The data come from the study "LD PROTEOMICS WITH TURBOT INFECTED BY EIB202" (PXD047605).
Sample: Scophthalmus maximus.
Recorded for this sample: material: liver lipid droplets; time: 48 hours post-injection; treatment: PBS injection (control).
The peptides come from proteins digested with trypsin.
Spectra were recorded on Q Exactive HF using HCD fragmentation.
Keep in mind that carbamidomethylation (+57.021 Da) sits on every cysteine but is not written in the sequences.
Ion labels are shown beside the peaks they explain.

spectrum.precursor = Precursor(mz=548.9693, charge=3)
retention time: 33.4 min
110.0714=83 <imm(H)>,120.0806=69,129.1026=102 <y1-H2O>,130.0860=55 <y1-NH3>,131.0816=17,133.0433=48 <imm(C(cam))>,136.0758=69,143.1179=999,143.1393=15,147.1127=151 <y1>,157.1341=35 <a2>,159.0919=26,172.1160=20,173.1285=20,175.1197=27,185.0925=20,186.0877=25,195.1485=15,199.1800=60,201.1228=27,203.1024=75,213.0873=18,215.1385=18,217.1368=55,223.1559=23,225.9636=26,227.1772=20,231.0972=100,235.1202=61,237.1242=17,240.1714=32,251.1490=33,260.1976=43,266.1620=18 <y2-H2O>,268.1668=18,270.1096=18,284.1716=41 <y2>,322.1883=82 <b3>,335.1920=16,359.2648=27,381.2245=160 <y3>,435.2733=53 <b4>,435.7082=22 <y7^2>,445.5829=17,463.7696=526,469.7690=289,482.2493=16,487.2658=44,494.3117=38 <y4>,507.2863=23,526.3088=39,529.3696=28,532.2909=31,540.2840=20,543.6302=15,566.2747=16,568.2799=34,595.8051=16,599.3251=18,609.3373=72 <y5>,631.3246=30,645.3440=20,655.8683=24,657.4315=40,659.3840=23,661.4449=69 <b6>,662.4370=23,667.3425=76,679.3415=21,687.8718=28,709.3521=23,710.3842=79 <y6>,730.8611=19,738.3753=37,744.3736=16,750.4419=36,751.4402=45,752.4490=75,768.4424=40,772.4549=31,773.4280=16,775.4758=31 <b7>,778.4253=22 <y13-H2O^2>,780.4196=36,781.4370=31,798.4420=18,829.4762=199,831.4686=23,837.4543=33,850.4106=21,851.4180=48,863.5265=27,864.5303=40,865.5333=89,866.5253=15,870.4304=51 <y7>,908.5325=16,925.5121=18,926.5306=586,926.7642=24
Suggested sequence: ALHILLNCTDIPHK - 99%
Chemical formula: C73H121N21O20S
Calculated mass: 1643.8817 Da
Precursor error: +2.6 ppm
Bonds covered: 10 of 13
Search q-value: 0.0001
Precursor neutral mass: 1643.886 Da
Order taken from the database: A1-H3